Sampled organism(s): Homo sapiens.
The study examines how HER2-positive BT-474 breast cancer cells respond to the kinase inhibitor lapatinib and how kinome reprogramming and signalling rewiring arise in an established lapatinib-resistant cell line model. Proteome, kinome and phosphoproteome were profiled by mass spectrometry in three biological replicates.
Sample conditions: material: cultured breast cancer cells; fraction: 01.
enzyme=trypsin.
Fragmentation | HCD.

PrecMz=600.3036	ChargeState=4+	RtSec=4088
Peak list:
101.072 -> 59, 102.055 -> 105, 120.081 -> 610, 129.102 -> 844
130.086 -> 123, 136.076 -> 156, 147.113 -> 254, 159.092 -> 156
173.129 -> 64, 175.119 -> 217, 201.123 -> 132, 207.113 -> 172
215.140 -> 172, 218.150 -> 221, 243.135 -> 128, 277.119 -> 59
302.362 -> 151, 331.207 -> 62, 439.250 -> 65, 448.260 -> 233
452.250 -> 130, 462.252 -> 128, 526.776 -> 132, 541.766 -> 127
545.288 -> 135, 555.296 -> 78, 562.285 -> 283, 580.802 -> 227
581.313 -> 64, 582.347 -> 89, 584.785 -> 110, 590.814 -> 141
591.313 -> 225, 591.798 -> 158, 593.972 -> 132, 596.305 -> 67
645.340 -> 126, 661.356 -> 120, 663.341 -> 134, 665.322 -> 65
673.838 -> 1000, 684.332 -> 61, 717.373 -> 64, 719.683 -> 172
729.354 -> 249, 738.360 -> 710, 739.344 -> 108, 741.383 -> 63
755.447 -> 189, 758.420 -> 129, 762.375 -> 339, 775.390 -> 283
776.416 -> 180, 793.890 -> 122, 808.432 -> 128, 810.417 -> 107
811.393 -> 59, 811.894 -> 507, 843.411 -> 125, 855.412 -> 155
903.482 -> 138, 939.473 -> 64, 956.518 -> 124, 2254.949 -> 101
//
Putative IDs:
#1 IKKGDFSFEGEAWKNVSQEAK 99%
Monoisotopic mass: 2397.1965 Da; Precursor error: -4.7 ppm; Share of listed intensity explained: 66%; Cleavages seen: 15 of 20
Ion assignments: 673.838 y12(2+), 129.102 y1-H2O, 738.360 y13(2+), 120.081 F immonium, 811.894 y14(2+), 762.375 y20(3+), 775.390 y7, 562.285 y5, 147.113 y1, 729.354 y13-H2O(2+), 580.802 y10(2+), 218.150 y2, 776.416 b7, 719.683 y19(3+), 159.092 W immonium, 855.412 y15(2+), 903.482 y8, 545.288 y9(2+), 201.123 y2-NH3, 526.776 b9(2+), 452.250 y8(2+), 758.420 b7-H2O, 462.252 b8(2+), 645.340 y11(2+), 130.086 y1-NH3, 661.356 y6, 102.055 E immonium, 555.296 b10(2+), 665.322 y12-NH3(2+), 101.072 Q immonium, 277.119 FE internal